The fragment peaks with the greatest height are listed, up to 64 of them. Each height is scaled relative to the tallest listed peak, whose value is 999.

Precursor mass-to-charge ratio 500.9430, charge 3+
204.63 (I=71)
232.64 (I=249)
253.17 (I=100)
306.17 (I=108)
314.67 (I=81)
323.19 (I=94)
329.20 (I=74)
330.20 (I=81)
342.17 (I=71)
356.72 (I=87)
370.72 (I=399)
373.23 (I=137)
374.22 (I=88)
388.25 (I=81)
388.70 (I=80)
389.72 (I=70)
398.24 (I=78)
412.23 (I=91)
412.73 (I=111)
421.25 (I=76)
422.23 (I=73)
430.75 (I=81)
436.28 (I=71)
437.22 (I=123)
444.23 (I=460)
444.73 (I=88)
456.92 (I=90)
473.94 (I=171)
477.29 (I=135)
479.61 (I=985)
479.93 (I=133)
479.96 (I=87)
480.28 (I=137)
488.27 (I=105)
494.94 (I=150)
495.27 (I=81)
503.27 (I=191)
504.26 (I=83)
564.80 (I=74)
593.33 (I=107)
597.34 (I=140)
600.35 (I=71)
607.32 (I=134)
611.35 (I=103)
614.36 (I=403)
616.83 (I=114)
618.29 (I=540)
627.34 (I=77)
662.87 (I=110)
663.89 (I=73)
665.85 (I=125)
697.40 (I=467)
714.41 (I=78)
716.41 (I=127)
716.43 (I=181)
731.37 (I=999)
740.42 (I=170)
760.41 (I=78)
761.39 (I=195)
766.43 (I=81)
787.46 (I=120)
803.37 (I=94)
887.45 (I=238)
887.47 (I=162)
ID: IRH(+57.02)YLM(+15.99)LQTPR
Confidence in the match: 40%
Lower-ranked matches: (+57.02)-IRHYLM(+15.99)LQTPR (prob. 30%)
Peak annotations, assuming the first: 479.61 is precursor-CH4SO³⁺; 697.40 is y(6)-CH4SO; 444.23 is b(6)²⁺; 614.36 is y(5); 370.72 is b(5)²⁺; 232.64 is b(3)²⁺; 887.45 is b(6); 761.39 is y(6); 740.42 is b(5); 494.94 is precursor-H2O³⁺; 597.34 is y(5)-NH3; 607.32 is y(9)-H2O²⁺; 253.17 is b(2)-NH3; 495.27 is precursor-NH3³⁺; 627.34 is b(4); 564.80 is b(8)²⁺; 436.28 is a(3)

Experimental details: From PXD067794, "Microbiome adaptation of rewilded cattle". Species sampled: Bos taurus. Sample conditions: material: feces; setting: rewilded free-ranging herd, forest and coastal foraging; extract: microbial cell protein, in-gel tryptic digest. Protein digestion was performed with trypsin. Instrument for these spectra: timsTOF Pro.